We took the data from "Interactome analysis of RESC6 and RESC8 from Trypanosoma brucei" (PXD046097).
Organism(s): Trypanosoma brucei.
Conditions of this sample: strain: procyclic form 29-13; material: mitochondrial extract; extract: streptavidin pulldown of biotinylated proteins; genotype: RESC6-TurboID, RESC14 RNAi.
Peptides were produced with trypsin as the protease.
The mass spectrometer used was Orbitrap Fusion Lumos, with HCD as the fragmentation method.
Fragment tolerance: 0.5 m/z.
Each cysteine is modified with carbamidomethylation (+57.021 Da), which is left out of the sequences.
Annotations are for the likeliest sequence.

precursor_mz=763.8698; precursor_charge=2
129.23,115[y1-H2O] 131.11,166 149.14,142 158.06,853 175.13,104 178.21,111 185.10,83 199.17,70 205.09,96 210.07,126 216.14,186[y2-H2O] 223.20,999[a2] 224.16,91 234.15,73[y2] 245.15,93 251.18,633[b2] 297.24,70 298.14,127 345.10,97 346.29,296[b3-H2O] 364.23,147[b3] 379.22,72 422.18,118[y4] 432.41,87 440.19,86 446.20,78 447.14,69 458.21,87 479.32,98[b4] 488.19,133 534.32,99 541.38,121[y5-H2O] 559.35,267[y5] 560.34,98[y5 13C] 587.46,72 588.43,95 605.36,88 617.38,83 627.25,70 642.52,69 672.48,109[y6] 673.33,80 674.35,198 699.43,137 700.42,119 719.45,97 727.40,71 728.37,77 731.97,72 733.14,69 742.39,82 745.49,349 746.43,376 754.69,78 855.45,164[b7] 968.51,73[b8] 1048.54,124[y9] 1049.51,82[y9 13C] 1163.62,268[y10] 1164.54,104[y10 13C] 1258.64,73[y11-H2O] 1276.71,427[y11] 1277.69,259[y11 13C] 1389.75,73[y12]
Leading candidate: HIIN(+0.98)SCEIHSTSK (near certain)
Modified residues: deamidation on N4
Precursor mass error: +3.6 ppm
Explained intensity: 48%
Bonds covered: 8 of 12
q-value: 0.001
Taxon: Trypanosoma brucei